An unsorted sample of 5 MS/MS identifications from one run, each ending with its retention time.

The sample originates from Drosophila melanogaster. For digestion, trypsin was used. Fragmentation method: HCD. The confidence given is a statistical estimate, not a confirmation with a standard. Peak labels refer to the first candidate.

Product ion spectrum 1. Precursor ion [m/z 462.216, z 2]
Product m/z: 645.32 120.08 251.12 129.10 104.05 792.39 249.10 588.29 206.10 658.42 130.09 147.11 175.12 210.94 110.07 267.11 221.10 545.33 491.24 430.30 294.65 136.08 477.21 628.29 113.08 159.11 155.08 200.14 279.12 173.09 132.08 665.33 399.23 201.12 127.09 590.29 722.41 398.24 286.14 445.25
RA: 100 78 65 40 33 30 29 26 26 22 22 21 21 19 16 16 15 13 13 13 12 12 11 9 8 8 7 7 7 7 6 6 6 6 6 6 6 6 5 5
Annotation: [(175.12, "y1"), (491.24, "y4"), (588.29, "y5"), (294.65, "y5 2+"), (645.32, "y6"), (792.39, "y7"), (279.12, "b2"), (286.14, "y5-NH3 2+"), (628.29, "y6-NH3"), (251.12, "a2"), (127.09, "int. GP-CO"), (155.08, "int. GP"), (104.05, "immonium M"), (120.08, "immonium F")]
Leading candidate: MFGPGQMR
Estimated probability: 99%
Recorded at 73.2 min

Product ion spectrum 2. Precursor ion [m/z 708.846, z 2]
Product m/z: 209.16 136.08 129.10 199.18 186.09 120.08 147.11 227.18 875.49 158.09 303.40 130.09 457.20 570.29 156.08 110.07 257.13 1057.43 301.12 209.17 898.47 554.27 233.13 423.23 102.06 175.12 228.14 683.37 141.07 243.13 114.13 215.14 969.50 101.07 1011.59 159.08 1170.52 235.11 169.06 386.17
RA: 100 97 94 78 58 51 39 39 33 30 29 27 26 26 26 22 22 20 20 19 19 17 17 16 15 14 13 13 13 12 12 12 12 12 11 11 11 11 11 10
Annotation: [(156.08, "y1"), (257.13, "y2"), (386.17, "y3"), (457.20, "y4"), (570.29, "y5"), (683.37, "y6"), (898.47, "y8"), (969.50, "y9"), (186.09, "b2"), (301.12, "b3"), (169.06, "b2-NH3"), (158.09, "a2"), (102.06, "immonium E"), (110.07, "immonium H"), (120.08, "immonium F")]
Leading candidate: NADFANTIIAETH
Estimated probability: 99%
Recorded at 105.1 min

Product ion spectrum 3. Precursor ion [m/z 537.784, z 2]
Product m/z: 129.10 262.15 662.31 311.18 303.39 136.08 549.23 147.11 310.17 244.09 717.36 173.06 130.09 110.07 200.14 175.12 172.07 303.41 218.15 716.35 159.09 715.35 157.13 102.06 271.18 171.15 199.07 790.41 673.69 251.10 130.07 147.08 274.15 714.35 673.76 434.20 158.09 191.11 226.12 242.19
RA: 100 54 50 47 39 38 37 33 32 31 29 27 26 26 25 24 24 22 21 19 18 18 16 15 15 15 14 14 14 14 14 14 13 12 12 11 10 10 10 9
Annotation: [(175.12, "y1"), (262.15, "y2"), (434.20, "y4"), (549.23, "y5"), (662.31, "y6"), (790.41, "y7"), (172.07, "b2"), (158.09, "y1-NH3")]
Leading candidate: GNLKLN(deam)GDSR
Estimated probability: 99%
Recorded at 50.7 min

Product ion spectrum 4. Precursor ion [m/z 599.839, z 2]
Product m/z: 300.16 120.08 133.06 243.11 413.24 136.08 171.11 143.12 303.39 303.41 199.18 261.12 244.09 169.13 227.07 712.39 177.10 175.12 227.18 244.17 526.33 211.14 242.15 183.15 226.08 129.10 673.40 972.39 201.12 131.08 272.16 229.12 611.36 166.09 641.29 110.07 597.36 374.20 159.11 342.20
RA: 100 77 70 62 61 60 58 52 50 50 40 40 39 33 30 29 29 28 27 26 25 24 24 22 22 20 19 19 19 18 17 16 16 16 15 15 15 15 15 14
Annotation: [(133.06, "y1"), (261.12, "y2"), (374.20, "y3"), (171.11, "b2"), (300.16, "b3"), (413.24, "b4"), (526.33, "b5"), (597.36, "b6"), (712.39, "b7"), (243.11, "y2-H2O"), (244.09, "y2-NH3"), (143.12, "a2"), (272.16, "a3"), (342.20, "int. VEI")]
Leading candidate: AVEILADIIQN
Estimated probability: 99%
Recorded at 132.8 min

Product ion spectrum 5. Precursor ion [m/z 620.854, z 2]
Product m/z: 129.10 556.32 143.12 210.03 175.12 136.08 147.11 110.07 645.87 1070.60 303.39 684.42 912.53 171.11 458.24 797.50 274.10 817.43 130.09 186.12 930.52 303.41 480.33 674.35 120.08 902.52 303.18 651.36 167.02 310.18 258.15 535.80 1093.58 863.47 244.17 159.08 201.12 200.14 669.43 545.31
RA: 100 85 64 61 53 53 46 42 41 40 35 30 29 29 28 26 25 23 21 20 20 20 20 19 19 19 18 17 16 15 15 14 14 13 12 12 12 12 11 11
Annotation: [(175.12, "y1"), (556.32, "y5"), (684.42, "y6"), (797.50, "y7"), (912.53, "y8"), (1070.60, "y10"), (535.80, "y10 2+"), (171.11, "b2"), (258.15, "b3"), (143.12, "a2"), (274.10, "int. SAD")]
Leading candidate: AVSADLKPNGIR
Estimated probability: 99%
Recorded at 63.8 min